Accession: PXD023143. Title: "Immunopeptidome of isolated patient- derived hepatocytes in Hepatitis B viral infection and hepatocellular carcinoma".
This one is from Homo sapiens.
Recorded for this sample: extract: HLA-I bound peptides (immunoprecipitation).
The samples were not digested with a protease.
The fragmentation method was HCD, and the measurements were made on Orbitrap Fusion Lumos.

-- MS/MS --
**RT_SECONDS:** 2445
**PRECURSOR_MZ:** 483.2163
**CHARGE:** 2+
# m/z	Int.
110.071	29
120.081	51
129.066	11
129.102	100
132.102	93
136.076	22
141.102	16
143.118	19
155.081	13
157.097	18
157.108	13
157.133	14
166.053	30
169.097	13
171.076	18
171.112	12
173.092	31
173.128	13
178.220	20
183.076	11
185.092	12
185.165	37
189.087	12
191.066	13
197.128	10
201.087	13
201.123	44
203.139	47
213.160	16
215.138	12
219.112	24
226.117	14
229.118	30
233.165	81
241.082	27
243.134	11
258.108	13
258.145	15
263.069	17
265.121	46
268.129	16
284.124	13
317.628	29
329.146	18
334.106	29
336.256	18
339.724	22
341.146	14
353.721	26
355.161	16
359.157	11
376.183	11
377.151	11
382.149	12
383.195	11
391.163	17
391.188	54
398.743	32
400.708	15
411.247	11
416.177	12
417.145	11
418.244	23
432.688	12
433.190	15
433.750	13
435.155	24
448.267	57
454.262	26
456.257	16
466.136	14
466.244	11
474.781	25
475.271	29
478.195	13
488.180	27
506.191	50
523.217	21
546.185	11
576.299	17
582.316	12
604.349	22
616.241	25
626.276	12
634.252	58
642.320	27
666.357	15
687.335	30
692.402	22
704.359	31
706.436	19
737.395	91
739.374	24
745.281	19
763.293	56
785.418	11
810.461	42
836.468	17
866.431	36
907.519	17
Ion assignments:
132.102 → y1
203.139 → y2
173.092 → b2
435.155 → b4
506.191 → b5
634.252 → b6
763.293 → b7
155.081 → b2-H2O
417.145 → b4-H2O
488.180 → b5-H2O
616.241 → b6-H2O
745.281 → b7-H2O
478.195 → a5
Assignment: TAM[+15.9949]DAQEAL
Conf.: 99%
Mods: oxidation on M3; Elemental formula: C38H64N10O17S; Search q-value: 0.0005; Protein: Arginine/serine-rich coiled-coil protein 2 (RSRC2, Q7L4I2); Protein's organism: Homo sapiens; Stretches of unproven order: T1-A2, M3-D4